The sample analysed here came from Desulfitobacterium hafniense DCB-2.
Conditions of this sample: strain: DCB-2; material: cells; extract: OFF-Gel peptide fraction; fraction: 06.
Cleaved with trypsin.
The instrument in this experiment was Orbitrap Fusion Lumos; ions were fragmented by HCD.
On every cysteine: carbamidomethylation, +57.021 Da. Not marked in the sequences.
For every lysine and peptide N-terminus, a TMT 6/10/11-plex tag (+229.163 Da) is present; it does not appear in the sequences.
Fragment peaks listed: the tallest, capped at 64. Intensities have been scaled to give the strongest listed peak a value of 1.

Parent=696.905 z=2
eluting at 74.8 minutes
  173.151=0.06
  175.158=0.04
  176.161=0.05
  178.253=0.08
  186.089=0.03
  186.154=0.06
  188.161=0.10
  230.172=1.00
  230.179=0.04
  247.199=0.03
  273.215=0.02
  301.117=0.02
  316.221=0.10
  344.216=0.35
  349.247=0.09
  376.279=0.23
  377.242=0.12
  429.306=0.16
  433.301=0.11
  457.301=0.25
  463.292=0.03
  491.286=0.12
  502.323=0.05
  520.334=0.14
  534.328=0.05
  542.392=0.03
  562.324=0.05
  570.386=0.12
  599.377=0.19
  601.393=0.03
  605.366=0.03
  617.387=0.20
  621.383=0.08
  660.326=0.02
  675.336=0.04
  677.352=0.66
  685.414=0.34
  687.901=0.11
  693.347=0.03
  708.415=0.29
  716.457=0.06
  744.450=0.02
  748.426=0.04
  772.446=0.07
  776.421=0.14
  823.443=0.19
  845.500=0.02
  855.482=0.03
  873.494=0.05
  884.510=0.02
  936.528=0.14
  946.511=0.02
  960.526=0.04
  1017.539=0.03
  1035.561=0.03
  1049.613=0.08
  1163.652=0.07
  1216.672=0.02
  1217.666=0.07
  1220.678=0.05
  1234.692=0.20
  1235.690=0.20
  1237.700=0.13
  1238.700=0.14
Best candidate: unidentified